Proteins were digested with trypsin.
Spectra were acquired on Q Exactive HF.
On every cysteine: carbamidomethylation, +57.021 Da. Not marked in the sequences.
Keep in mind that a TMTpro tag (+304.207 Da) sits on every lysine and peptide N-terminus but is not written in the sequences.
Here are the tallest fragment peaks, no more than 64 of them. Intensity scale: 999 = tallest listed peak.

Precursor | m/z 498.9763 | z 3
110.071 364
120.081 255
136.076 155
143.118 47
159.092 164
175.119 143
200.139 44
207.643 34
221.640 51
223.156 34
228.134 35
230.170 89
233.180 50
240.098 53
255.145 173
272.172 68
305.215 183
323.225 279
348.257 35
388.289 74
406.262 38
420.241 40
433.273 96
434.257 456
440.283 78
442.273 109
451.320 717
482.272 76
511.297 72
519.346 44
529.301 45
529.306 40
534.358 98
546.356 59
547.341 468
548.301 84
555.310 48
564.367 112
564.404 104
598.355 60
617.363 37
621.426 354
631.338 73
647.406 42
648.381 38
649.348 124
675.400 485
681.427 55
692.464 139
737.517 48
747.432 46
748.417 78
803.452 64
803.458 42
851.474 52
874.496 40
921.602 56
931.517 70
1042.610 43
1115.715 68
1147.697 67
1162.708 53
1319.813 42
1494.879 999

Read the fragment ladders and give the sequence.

The precursor sits at m/z 498.9763 with charge 3+, so the neutral mass is 1493.907 Da.

Reading the y ions from the C-terminus, with water plus a proton (19.018) as the start:
y1 451.320: +432.302 = K(+304.21)
y2 564.404: +113.084 = L/I
y3 621.426: +57.022 = G
y4 692.464: +71.038 = A
Last y ion to whole peptide (MH+): 802.45 = an unassigned stretch

b ladder, read from the N-terminal end, beginning with a proton (1.007):
b1 434.257: +433.250 = E with the terminal +304.21
b2 547.341: +113.084 = L/I
b3 675.400: +128.059 = Q
b4 803.458: +128.058 = Q
b5 874.496: +71.038 = A
b6 931.517: +57.021 = G
Subtract the last b ion from the whole peptide (MH+, less water): 545.39 = tentatively K(+304.21) + L/I, order unknown

Match: ELQQAGLK, calculated mass 1493.906 Da. The ladders do not distinguish L from I.

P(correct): 99%
Explained peaks: [(451.320, "y1"), (564.404, "y2"), (621.426, "y3"), (692.464, "y4"), (434.257, "b1"), (547.341, "b2"), (675.400, "b3"), (803.458, "b4"), (874.496, "b5"), (931.517, "b6"), (406.262, "a1"), (519.346, "a2"), (647.406, "a3"), (305.215, "whole tag")]